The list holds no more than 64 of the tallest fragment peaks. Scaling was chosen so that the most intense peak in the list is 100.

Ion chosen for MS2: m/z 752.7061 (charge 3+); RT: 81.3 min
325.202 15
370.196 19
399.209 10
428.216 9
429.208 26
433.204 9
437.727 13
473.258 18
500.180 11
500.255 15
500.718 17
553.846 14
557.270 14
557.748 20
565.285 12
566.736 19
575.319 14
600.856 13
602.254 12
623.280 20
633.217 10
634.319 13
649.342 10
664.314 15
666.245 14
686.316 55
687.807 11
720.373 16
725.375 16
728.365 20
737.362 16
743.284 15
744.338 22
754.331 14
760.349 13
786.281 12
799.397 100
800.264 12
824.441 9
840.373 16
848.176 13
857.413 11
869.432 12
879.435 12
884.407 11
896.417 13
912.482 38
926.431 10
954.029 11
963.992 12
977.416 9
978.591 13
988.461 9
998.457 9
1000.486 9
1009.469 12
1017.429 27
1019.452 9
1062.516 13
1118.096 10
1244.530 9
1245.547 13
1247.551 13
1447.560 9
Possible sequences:
  RNQTLDEC(+57.02)LDVIIESAHSR: 0.99
Intensity explained: 39% | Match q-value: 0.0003 | From protein: Magnesium and cobalt efflux protein CorC (corC, P0AE80)
Fragment ions:
399.209 → b(3)
429.208 → b(7)^2
500.255 → b(4)
500.718 → b(8)-17^2
557.270 → y(5)
623.280 → b(10)^2
664.314 → b(11)-17^2
686.316 → y(6)
728.365 → b(6)
799.397 → y(7)
840.373 → b(7)-17
857.413 → b(7)
912.482 → y(8)
1017.429 → b(8)
1245.547 → b(10)

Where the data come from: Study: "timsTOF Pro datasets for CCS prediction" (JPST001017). Derived from Escherichia coli. Protease used: trypsin. Instrument used: timsTOF Pro.